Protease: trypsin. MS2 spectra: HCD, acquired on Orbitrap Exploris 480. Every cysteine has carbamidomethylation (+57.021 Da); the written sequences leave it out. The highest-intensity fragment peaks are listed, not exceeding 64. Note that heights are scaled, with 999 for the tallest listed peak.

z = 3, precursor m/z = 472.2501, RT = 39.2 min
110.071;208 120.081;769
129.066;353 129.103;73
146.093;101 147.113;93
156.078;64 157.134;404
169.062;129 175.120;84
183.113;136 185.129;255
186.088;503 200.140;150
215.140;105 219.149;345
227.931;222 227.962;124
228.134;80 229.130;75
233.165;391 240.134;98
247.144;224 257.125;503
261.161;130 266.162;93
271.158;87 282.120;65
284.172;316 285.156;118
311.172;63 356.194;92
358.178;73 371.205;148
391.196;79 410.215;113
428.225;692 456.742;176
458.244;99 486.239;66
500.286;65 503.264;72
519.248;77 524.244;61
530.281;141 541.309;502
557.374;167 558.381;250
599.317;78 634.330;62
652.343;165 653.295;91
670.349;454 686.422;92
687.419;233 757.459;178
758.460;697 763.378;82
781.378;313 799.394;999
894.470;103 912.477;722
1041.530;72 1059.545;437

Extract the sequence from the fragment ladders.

The precursor at m/z 472.2501 with charge 3+ has a neutral mass of 1413.728 Da.

y-ion series, C-terminus onward, starting at 19.018 (water plus a proton):
y1 147.113: +128.095 = K
y2 284.172: +137.059 = H
y3 371.205: +87.033 = S
y4 428.225: +57.020 = G
y5 541.309: +113.084 = L/I
y6 670.349: +129.040 = E
y7 799.394: +129.045 = E
y8 912.477: +113.083 = L/I
y9 1059.545: +147.068 = F
Intact peptide (MH+) less the final y ion: 355.19 = a gap, not read here

From a start of one proton (1.007), the b ions read from the N-terminal end:
b? 129.066: +128.059 = tentatively Q, or A + G, order unknown
b? 257.125: +128.059 = Q
b? 356.194: +99.069 = V
b? 503.264: +147.070 = F

These singly charged ions give only part of the sequence: [128.059 Da]QVFLEELGSHK. L stands for leucine or isoleucine, which have the same mass.

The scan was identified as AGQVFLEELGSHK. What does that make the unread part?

128.059 = AG (calculated 128.059)
Calculated mass 1413.725 Da; observed 1413.728 Da.

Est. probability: 99%
Interpreted peaks:
* 147.113 = y1
* 284.172 = y2
* 371.205 = y3
* 428.225 = y4
* 541.309 = y5
* 271.158 = y5(2+)
* 670.349 = y6
* 799.394 = y7
* 912.477 = y8
* 456.742 = y8(2+)
* 1059.545 = y9
* 530.281 = y9(2+)
* 129.066 = b2
* 257.125 = b3
* 356.194 = b4
* 503.264 = b5
* 129.103 = y1-H2O
* 266.162 = y2-H2O
* 410.215 = y4-H2O
* 652.343 = y6-H2O
* 781.378 = y7-H2O
* 391.196 = y7-H2O(2+)
* 894.470 = y8-H2O
* 1041.530 = y9-H2O
* 486.239 = b5-NH3
* 599.317 = b6-NH3
* 229.130 = a3
* 186.088 = int. GQ
* 200.140 = int. QV-CO
* 219.149 = int. VF-CO
* 228.134 = int. QV
* 233.165 = int. FL-CO
* 247.144 = int. VF
* 261.161 = int. FL
* 282.120 = int. GSH
* 285.156 = int. GQV
* 519.248 = int. FLEE
* 110.071 = Imm-H
* 120.081 = Imm-F